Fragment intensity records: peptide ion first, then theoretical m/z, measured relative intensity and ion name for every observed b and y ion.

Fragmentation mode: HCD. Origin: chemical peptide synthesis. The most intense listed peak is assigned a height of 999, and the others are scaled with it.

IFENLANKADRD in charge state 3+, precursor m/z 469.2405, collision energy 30
```text
mz 134.04 h 90 ann y1
mz 261.16 h 80 ann b2
mz 290.15 h 80 ann y2
mz 359.68 h 30 ann y6^2+
mz 390.20 h 10 ann b3
mz 395.20 h 40 ann y7^2+
mz 405.17 h 40 ann y3
mz 451.74 h 60 ann y8^2+
mz 476.21 h 150 ann y4
mz 504.25 h 30 ann b4
mz 508.76 h 230 ann y9^2+
mz 573.28 h 619 ann y10^2+
mz 604.30 h 90 ann y5
mz 617.33 h 20 ann b5
mz 646.82 h 999 ann y11^2+
mz 718.35 h 250 ann y6
mz 789.38 h 240 ann y7
mz 902.47 h 60 ann y8
mz 1016.51 h 60 ann y9
```

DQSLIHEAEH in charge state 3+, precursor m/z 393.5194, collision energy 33
```text
mz 156.08 h 999 ann y1
mz 244.09 h 110 ann b2
mz 285.12 h 80 ann y2
mz 311.63 h 779 ann y5^2+
mz 356.16 h 230 ann y3
mz 368.17 h 430 ann y6^2+
mz 424.72 h 90 ann y7^2+
mz 485.20 h 310 ann y4
mz 622.26 h 380 ann y5
mz 735.34 h 90 ann y6
```

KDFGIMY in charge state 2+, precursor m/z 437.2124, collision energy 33
```text
mz 182.08 h 999 ann y1
mz 244.13 h 340 ann b2
mz 313.12 h 160 ann y2
mz 391.20 h 80 ann b3
mz 448.22 h 150 ann b4
mz 561.30 h 519 ann b5
mz 692.34 h 90 ann b6
```

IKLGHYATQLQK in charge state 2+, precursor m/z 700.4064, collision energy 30
```text
mz 147.11 h 520 ann y1
mz 242.19 h 492 ann b2
mz 275.17 h 352 ann y2
mz 355.27 h 295 ann b3
mz 388.26 h 253 ann y3
mz 494.76 h 366 ann y8^2+
mz 506.78 h 84 ann b9^2+
mz 516.31 h 113 ann y4
mz 523.27 h 295 ann y9^2+
mz 549.35 h 352 ann b5
mz 563.32 h 310 ann b10^2+
mz 579.82 h 999 ann y10^2+
mz 617.36 h 267 ann y5
mz 627.35 h 380 ann b11^2+
mz 643.86 h 816 ann y11^2+
mz 688.40 h 408 ann y6
mz 712.41 h 310 ann b6
mz 851.46 h 760 ann y7
mz 988.52 h 338 ann y8
mz 1012.56 h 520 ann b9
mz 1045.54 h 788 ann y9
mz 1125.64 h 520 ann b10
mz 1158.63 h 802 ann y10
mz 1253.70 h 155 ann b11
```